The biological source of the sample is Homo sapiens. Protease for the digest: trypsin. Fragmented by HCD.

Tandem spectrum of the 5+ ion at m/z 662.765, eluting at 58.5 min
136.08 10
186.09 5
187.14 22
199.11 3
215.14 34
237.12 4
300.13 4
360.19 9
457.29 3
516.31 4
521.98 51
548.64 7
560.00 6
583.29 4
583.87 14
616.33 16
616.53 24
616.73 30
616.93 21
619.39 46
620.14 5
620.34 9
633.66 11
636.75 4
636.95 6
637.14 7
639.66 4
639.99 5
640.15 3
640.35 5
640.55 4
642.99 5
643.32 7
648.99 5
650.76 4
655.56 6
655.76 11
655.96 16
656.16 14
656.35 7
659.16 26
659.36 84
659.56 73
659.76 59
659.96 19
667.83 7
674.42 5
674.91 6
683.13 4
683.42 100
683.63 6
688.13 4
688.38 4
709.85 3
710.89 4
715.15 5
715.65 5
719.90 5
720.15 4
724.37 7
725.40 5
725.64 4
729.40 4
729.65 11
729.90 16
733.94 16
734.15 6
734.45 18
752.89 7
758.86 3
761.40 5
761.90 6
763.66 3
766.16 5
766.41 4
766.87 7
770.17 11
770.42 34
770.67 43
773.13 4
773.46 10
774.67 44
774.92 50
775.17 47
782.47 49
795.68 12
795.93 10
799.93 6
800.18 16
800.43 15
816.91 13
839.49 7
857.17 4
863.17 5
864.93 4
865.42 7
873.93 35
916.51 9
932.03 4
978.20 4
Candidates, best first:
* ITYGQC[+57.0215]GDVLRALGQNPTQAEVLRVLGKPR	90%
PTMs: carbamidomethylation on C6
Backbone bonds with an ion: 15 of 29
Protein: Myosin light chain 3 (MYL3, P08590)
Species: Homo sapiens
Residues whose order the peaks leave open: G4-Q5, G7-A12, E21-L26, G27-R30
Peak labels:
m/z 136.08: immonium Y
m/z 186.09: int(GQ)
m/z 187.14: a2
m/z 199.11: int(PT)
m/z 215.14: b2
m/z 300.13: int(GQN)
m/z 360.19: b3-H2O
m/z 457.29: y4
m/z 521.98: y14+++
m/z 560.00: y15+++
m/z 583.87: y10++
m/z 619.39: y11++
m/z 640.15: y29^5
m/z 640.35: y29^5 M+1
m/z 659.16: prec-H2O^5
m/z 659.36: prec-NH3^5
m/z 659.56: prec-NH3^5 M+1
m/z 659.76: prec-NH3^5 M+2
m/z 659.96: prec-NH3^5 M+3
m/z 667.83: b12++
m/z 674.42: y12-H2O++
m/z 674.91: y12-NH3++
m/z 683.42: y12++
m/z 724.37: b13++
m/z 733.94: y13++
m/z 734.45: y13++ M+1
m/z 752.89: b14++
m/z 773.46: y14-H2O++
m/z 782.47: y14++
m/z 816.91: b15++
m/z 839.49: y15++
m/z 863.17: y24+++
m/z 864.93: b16-H2O++
m/z 865.42: b16-NH3++
m/z 873.93: b16++
m/z 916.51: y25+++
m/z 932.03: y17++
m/z 978.20: y27+++